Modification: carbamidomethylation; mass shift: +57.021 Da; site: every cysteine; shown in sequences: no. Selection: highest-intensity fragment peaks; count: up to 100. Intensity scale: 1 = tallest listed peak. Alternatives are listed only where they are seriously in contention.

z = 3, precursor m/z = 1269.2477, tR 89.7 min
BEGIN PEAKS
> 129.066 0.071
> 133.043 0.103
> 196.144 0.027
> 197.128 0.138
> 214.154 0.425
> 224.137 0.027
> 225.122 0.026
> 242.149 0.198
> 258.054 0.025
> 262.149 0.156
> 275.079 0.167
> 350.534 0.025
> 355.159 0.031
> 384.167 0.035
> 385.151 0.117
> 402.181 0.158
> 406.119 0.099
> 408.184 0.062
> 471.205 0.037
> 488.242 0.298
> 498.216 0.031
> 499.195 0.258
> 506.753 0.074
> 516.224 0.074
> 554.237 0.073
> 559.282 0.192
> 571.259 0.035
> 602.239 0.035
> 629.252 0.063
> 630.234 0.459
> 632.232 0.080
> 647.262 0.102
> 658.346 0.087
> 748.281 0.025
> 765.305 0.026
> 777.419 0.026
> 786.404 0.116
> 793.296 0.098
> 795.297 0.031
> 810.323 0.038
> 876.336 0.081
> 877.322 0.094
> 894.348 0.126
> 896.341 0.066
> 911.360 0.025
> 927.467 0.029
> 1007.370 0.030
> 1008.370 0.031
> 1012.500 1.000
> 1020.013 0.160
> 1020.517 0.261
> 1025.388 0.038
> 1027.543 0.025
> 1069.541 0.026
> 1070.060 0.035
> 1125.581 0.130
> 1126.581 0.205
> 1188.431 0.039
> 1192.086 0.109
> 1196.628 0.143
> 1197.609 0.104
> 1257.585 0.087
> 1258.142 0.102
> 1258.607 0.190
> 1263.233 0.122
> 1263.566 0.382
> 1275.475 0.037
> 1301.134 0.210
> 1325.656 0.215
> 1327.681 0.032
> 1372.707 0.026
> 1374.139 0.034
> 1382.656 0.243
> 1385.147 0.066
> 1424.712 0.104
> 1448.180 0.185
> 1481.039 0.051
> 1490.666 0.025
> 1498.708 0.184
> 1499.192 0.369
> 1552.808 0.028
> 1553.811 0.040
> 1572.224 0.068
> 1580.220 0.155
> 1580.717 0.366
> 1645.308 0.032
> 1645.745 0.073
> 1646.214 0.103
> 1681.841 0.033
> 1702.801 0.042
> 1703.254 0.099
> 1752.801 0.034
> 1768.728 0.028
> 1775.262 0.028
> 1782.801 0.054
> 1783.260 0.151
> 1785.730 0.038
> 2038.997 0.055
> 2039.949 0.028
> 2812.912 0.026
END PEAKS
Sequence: QICNMYTMYSMMNVGQTAEKVEALPEQVAPESR
ID confidence: very high, 99%
Also possible: none
Molecular formula: C160H257N43O54S5; Calculated monoisotopic mass: 3804.7290 Da; Share of listed intensity explained: 75%; Bonds covered: 25 of 32; Measured neutral mass: 3804.721 Da
Annotation: y9 1012.500; b5-NH3 630.234; a2 214.154; prec-NH3+++ 1263.566; y28++ isotope 1580.717; y4 488.242; y19++ isotope 1020.517; b4-NH3 499.195; y25++ 1382.656; y12 1325.656; y24++ 1301.134; y21++ 1126.581; b2 242.149; y5 559.282; y26++ 1448.180; y27++ 1498.708; internal CN 275.079; y19++ 1020.013; b3 402.181; y2 262.149; y28++ 1580.220; y11 1196.628; y10 1125.581; b7-NH3 894.348; prec-H2O+++ 1263.233; b3-NH3 385.151; y7 786.404; y22++ 1192.086; y13 1424.712; Imm-C(cam) 133.043; b5 647.262; internal CNM 406.119; b6-NH3 793.296; y6 658.346; b4 516.224; y9++ 506.753; y29++ 1645.745; b5-H2O 629.252; y19 2038.997; y31++ 1782.801; y30++ 1702.801; y14 isotope 1553.811; b9-NH3 1188.431; b6 810.323; b8-NH3 1025.388; b10-NH3 1275.475; b3-H2O 384.167; y25-NH3++ 1374.139; y15 1681.841; b4-H2O 498.216; internal PEQ 355.159; y17++ 927.467; y14 1552.808; b2-H2O 224.137; y20++ 1069.541; b2-NH3 225.122; b7 911.360

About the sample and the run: organism=Homo sapiens. Sample conditions: extract: whole proteome; method: triplex SILAC (light/medium/heavy), basic reversed-phase fractionation, Q Exactive; silac mix: light lenalidomide 1 uM, medium lenalidomide 10 uM, heavy DMSO; fraction: 18. Protease used: trypsin. MS/MS fragmentation: HCD.